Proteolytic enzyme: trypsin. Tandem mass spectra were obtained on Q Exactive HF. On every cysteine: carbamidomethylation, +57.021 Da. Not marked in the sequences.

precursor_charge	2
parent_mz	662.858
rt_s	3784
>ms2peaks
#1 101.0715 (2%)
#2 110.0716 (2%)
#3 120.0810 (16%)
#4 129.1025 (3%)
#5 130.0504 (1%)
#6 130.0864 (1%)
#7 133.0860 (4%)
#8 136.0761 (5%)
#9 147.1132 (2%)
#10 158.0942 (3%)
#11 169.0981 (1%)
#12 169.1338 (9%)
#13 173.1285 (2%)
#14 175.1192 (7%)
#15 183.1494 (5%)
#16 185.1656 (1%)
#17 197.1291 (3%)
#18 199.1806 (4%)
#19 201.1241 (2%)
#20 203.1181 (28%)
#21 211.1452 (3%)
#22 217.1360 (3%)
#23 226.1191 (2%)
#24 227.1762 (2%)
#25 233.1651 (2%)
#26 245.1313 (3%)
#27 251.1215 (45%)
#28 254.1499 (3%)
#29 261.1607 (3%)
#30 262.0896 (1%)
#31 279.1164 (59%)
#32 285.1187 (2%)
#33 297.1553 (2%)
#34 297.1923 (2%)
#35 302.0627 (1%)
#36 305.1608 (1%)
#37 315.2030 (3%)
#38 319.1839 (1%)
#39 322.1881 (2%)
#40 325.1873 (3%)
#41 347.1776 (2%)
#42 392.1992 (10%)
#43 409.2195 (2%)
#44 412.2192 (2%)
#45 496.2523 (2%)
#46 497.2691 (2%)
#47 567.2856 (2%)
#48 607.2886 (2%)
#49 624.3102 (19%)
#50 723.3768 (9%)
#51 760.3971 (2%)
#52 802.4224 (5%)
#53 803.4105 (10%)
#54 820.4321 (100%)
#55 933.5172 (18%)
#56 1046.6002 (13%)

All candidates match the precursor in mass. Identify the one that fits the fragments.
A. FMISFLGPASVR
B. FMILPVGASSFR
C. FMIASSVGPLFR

B - FMILPVGASSFR. How many b and y ions match? 5 for A, 12 for B and 6 for C.

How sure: firm, 99%
Annotated peaks:
175.1192: y1
322.1881: y2
409.2195: y3
496.2523: y4
567.2856: y5
624.3102: y6
723.3768: y7
820.4321: y8
933.5172: y9
1046.6002: y10
279.1164: b2
392.1992: b3
158.0942: y1-NH3
305.1608: y2-NH3
607.2886: y6-NH3
802.4224: y8-H2O
803.4105: y8-NH3
251.1215: a2
169.1338: PV-CO internal
183.1494: LP-CO internal
197.1291: PV internal
199.1806: IL-CO internal
211.1452: LP internal
217.1360: MI-CO internal
227.1762: IL internal
245.1313: MI internal
254.1499: PVG internal
325.1873: PVGA internal
412.2192: PVGAS internal
120.0810: F immonium